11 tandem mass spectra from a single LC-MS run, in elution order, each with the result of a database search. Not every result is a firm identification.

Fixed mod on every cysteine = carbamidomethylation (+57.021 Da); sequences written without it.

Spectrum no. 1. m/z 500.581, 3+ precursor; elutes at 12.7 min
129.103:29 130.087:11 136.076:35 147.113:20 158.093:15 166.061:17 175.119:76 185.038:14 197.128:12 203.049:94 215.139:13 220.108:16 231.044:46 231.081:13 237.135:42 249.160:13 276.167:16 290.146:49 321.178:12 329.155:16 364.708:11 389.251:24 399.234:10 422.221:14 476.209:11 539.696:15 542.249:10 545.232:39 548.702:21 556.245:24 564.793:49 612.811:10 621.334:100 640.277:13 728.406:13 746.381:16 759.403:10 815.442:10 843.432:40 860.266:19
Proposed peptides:
1. M[Oxidation]E[Dehydrated]LERPGGNEITR (90%)
PTMs: oxidation on M1 and dehydration on E2 | Elemental formula: C61H102N20O22S | Matched intensity: 44% | Protein's organism: Homo sapiens
Annotated peaks: 621.33 y11(2+); 175.12 y1; 564.79 y10(2+); 843.43 y8; 556.25 b10(2+); 389.25 y3; 746.38 y7; 276.17 y2; 329.16 b5(2+); 158.09 y1-17; 422.22 y8(2+); 231.08 a2; 640.28 b5-17; 215.14 internal-IT; 197.13 internal-IT-18; 399.23 internal-LER

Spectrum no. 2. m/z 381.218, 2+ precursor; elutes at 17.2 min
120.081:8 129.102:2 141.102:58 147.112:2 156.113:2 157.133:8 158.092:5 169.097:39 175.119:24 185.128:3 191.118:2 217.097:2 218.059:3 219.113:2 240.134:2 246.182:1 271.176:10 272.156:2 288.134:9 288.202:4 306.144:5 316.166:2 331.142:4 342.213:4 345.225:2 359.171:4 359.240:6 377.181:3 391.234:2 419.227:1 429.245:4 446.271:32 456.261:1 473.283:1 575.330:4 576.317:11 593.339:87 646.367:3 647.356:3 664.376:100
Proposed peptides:
1. PAFSAIR (99%)
PTMs: none | Elemental formula: C35H56N10O9 | Matched intensity: 93% | Protein's organism: Homo sapiens
Annotated peaks: 664.38 y6; 593.34 y5; 141.10 a2; 169.10 b2; 446.27 y4; 175.12 y1; 576.32 y5-17; 271.18 y2-17; 288.13 internal-AFS-18; 157.13 internal-AI-28; 120.08 imm F; 359.24 y3; 306.14 internal-AFS; 158.09 y1-17; 575.33 y5-18; 342.21 y3-17; 288.20 y2; 429.25 y4-17; 646.37 y6-18; 647.36 y6-17; 185.13 internal-AI; 377.18 internal-AFSA; 191.12 internal-AF-28; 316.17 b3; 219.11 internal-AF; 419.23 internal-FSAI

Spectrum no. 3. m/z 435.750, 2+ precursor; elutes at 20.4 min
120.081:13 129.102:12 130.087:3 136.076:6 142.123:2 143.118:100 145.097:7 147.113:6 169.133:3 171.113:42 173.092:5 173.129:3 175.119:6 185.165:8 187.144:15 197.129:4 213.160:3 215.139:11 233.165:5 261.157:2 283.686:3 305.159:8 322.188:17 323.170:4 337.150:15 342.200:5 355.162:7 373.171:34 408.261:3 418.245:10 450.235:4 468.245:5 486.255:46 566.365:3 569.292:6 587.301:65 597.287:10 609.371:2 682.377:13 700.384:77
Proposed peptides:
1. AVLTID[Dehydrated]EK (55%)
2. AVLTIDE[Dehydrated]K (35%)
The fragments leave the site open.
Annotated peaks (best match): 143.12 a2; 700.38 y6; 587.30 y5; 486.26 y4; 171.11 b2; 373.17 y3; 187.14 internal-LT-28; 682.38 y6-18; 129.10 y1-18; 215.14 internal-LT; 185.17 internal-VL-28; 355.16 y3-18; 147.11 y1; 569.29 y5-18; 468.25 y4-18; 197.13 internal-LT-18; 213.16 internal-VL; 130.09 y1-17

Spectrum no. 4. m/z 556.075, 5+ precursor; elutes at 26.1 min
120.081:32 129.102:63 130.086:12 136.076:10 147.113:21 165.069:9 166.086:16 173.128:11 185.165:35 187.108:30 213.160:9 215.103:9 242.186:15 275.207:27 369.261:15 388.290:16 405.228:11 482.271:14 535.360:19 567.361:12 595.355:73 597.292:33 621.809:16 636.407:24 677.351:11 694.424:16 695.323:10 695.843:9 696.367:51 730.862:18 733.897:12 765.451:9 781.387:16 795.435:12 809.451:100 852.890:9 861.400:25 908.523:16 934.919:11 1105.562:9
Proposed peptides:
1. LVRPEVDVM[Oxidation]CTAFHD[Dehydrated]NEETFLKK (60%)
2. LVRPEVDVM[Oxidation]CTAFHDNE[Dehydrated]ETFLKK (30%)
The fragments leave the site open.
Protein's organism: Homo sapiens
Annotated peaks (best match): 809.45 b7; 595.36 b5; 129.10 y1-18; 185.17 a2; 120.08 imm F; 187.11 internal-VD-28; 275.21 y2; 861.40 y14(2+); 636.41 y5; 147.11 y1; 535.36 y4; 730.86 y12(2+); 908.52 b8; 388.29 y3; 621.81 y10(2+); 694.42 b6; 781.39 y13(2+); 242.19 internal-LK; 369.26 b3; 482.27 internal-VRPE; 567.36 a5; 130.09 y1-17; 405.23 b7(2+); 934.92 y15(2+); 1105.56 y9; 213.16 b2; 215.10 internal-VD; 765.45 y6; 852.89 y14-17(2+)

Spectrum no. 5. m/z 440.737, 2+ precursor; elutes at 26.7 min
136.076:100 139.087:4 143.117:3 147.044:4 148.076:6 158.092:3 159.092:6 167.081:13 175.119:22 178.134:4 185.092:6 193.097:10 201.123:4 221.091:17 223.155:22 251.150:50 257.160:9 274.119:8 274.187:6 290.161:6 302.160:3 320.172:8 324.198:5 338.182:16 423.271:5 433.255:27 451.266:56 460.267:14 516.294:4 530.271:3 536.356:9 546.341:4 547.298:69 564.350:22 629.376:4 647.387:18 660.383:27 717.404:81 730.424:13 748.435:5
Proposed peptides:
1. YGISWVR (99%)
PTMs: none | Elemental formula: C42H61N11O10 | Matched intensity: 54% | Protein's organism: Homo sapiens
Annotated peaks: 136.08 imm Y; 717.40 y6; 547.30 y4; 660.38 y5; 175.12 y1; 221.09 b2; 460.27 y3; 193.10 a2; 257.16 y2-17; 274.12 internal-SW; 274.19 y2; 159.09 imm W; 201.12 internal-IS; 158.09 y1-17; 530.27 y4-17

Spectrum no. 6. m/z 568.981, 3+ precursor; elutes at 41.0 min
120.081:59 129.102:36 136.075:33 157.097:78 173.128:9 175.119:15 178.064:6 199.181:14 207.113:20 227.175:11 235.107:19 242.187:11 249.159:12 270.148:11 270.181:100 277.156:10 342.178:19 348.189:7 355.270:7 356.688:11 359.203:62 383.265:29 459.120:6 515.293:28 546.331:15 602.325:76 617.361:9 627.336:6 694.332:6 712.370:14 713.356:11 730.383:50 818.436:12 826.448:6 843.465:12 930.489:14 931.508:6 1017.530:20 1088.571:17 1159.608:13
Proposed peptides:
1. [Carbamyl]-LLIYAASSLQSGVPSR (85%)
PTMs: carbamylation on the N-terminus | Elemental formula: C75H125N21O24 | Matched intensity: 85%
Annotated peaks: 270.18 b2; 157.10 b1; 602.33 y6; 359.20 y3; 730.38 y7; 129.10 a1; 136.08 imm Y; 383.27 b3; 515.29 y5; 207.11 internal-YA-28; 1017.53 y10; 235.11 internal-YA; 342.18 y3-17; 1088.57 y11; 546.33 b4; 175.12 y1; 199.18 internal-LI-28; 712.37 y7-18; 1159.61 y12; 249.16 internal-IY-28; 843.47 y8; 713.36 y7-17; 227.18 internal-LI; 242.19 a2; 356.69 y7-18(2+); 277.16 internal-IY; 617.36 b5; 348.19 internal-IYA; 355.27 a3; 826.45 y8-17

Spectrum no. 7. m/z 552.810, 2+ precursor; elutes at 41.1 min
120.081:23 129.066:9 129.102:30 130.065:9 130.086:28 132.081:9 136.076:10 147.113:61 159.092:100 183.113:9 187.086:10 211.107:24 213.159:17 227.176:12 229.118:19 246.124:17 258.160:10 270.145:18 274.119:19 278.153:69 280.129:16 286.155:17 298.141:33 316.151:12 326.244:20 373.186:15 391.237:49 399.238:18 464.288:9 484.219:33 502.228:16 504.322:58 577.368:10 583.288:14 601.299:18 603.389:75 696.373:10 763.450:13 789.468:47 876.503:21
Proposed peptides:
1. [Formyl]-LSSWVLLMK (85%)
2. LS[Formyl]SWVLLMK (5%)
The fragments leave the site open.
PTMs: formylation on the N-terminus | Elemental formula: C52H85N11O13S | Matched intensity: 86% | Protein's organism: Homo sapiens
Annotated peaks (best match): 159.09 imm W; 603.39 y5; 278.15 y2; 147.11 y1; 504.32 y4; 391.24 y3; 789.47 y6; 298.14 b3-18; 484.22 b4-18; 129.10 y1-18; 130.09 y1-17; 211.11 b2-18; 876.50 y7; 326.24 internal-VLL; 229.12 b2; 274.12 internal-SW; 601.30 b5; 399.24 internal-WVL; 286.16 internal-WV; 246.12 internal-SW-28; 213.16 internal-VL; 502.23 b4; 373.19 internal-SWV; 583.29 b5-18; 316.15 b3; 227.18 internal-LL; 258.16 internal-WV-28; 696.37 b6-18

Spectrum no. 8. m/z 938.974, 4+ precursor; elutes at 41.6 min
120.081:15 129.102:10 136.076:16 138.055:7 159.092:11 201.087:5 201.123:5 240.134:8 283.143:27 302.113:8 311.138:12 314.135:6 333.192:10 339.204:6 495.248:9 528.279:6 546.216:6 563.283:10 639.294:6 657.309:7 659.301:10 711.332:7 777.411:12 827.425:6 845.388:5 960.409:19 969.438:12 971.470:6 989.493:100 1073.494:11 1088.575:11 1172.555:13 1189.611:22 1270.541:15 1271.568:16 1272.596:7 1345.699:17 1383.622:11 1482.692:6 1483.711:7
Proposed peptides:
1. YFPETW[Dioxidation]IWDLVVVNSAGVAEVGVTVPDTITEWK (35%)
Annotated peaks: 989.49 y8; 283.14 a2; 1189.61 y10; 1345.70 y12; 136.08 imm Y; 120.08 imm F; 1270.54 b9; 311.14 b2; 777.41 y6; 969.44 b7; 1383.62 b10; 159.09 imm W; 563.28 y4; 659.30 internal-PETW[Dioxidation]I; 333.19 y2; 129.10 y1-18; 495.25 y8(2+); 302.11 internal-WD; 657.31 internal-PDTITE; 1482.69 b11; 314.14 internal-PDT; 528.28 internal-IWDL; 546.22 internal-PETW[Dioxidation]; 201.09 internal-AE; 201.12 internal-VT

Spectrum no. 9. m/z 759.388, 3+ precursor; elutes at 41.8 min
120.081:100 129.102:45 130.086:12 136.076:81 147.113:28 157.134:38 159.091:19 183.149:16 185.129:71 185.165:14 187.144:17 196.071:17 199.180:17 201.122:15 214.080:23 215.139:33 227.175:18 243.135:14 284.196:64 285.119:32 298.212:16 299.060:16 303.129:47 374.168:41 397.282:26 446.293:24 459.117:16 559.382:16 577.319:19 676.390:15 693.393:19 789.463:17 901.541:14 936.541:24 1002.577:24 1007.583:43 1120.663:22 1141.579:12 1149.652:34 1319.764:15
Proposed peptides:
1. [Carbamyl]-STAAMSTYTGIFTDQVLSVLK (40%)
Annotated peaks: 120.08 imm F; 136.08 imm Y; 303.13 b3; 129.10 y1-18; 374.17 b4; 1149.65 y10; 215.14 y4-17(2+); 285.12 b3-18; 147.11 y1; 446.29 y4; 1002.58 y9; 214.08 b2-18; 559.38 y5; 1319.76 y12; 201.12 internal-LS; 901.54 y8; 130.09 y1-17

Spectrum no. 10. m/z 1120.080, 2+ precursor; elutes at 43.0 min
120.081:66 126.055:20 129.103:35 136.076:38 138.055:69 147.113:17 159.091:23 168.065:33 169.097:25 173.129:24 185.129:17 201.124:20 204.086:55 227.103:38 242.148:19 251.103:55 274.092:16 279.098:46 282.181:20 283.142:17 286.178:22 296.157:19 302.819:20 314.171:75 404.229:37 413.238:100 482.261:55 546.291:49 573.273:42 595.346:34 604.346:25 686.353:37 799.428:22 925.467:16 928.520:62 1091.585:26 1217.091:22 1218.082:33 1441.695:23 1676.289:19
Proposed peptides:
1. [Formyl]-ATLVCLISDFYPGAVTVAWK (85%)
PTMs: formylation on the N-terminus | Elemental formula: C105H159N23O29S | Matched intensity: 53%
Annotated peaks: 413.24 b4; 314.17 b3; 120.08 imm F; 928.52 y9; 546.29 y10(2+); 573.27 b5; 136.08 imm Y; 686.35 b6; 404.23 y3; 129.10 y1-18; 1091.59 y10; 604.35 y5; 173.13 internal-IS-28; 159.09 imm W; 799.43 b7; 286.18 a3; 201.12 internal-IS; 296.16 b3-18; 147.11 y1

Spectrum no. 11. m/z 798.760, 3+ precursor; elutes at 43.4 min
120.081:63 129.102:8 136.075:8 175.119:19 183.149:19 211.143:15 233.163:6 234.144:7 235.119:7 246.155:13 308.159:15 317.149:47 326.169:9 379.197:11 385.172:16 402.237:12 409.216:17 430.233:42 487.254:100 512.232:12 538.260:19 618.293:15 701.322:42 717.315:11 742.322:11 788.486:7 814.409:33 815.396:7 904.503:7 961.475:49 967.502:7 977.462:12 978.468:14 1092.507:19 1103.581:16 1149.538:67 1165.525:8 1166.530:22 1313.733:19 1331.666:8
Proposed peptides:
1. [Formyl]-VPTADLEDVLPLAEDITNILSK (35%)
Annotated peaks: 1313.73 y12; 1103.58 y10; 308.16 b3-18; 512.23 b5; 379.20 b4-18; 326.17 b3; 129.10 y1-18; 788.49 y7; 234.14 y2

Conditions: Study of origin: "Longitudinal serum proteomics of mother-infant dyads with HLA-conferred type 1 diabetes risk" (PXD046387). The sample comes from Homo sapiens. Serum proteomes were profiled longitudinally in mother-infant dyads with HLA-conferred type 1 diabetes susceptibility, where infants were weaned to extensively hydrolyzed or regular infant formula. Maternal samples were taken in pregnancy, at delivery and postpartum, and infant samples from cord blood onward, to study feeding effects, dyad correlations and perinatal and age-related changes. Serum diluted in 8 M urea, reduced (DTT), alkylated (IAA), trypsin digested, SepPak desalted; 500 ng on EASY-nLC 1200 with 40 cm C18 column, Q Exactive HF, data-dependent top-15 HCD. Experimental condition: material: cord blood serum; clinical group: HLA-conferred type 1 diabetes risk; time: birth. Proteins were proteolysed with trypsin. Instrument: Q Exactive HF (fragmentation by HCD).